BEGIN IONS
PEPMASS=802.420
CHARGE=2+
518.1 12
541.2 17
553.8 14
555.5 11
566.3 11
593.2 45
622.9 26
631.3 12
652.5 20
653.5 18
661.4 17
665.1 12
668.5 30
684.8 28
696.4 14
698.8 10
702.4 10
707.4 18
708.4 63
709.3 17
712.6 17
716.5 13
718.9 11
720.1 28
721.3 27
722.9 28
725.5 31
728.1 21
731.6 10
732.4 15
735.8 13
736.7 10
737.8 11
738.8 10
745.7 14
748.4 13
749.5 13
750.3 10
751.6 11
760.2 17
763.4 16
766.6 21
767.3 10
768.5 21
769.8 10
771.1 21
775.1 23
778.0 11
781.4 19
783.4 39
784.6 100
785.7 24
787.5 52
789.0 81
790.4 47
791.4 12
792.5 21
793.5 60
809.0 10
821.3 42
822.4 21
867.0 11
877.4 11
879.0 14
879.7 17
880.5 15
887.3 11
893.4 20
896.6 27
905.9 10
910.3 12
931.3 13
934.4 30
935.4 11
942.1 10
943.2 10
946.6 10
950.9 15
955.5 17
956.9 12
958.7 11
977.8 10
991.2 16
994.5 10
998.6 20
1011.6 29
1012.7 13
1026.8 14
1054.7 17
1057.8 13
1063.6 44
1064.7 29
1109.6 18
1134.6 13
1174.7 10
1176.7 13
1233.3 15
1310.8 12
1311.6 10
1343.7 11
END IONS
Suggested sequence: AENLLELLDGNQFK
Match confidence: 99%
Runners-up: none close
Mods: none; Chemical formula: C71H114N18O24; Calculated mass: 1602.8253 Da; Share of listed intensity explained: 26%; Bond coverage: 7 of 13; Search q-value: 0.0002; Organism: Ceratopteris richardii
Peak identities:
593.2,y5
708.4,y6
821.3,y7
934.4,y8
1063.6,y9
1176.7,y10
541.2,b5
783.4,b7
896.6,b8
1011.6,b9
1310.8,b12
994.5,b9-NH3
793.5,prec-H2O²⁺
709.3,y6 M+1
822.4,y7 M+1
935.4,y8 M+1
1012.7,b9 M+1
1064.7,y9 M+1

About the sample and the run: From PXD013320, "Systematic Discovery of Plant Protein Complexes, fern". Origin (species): Ceratopteris richardii. The digest was prepared with trypsin. The spectra were recorded on Orbitrap Fusion. Fragment tolerance: 0.5 m/z.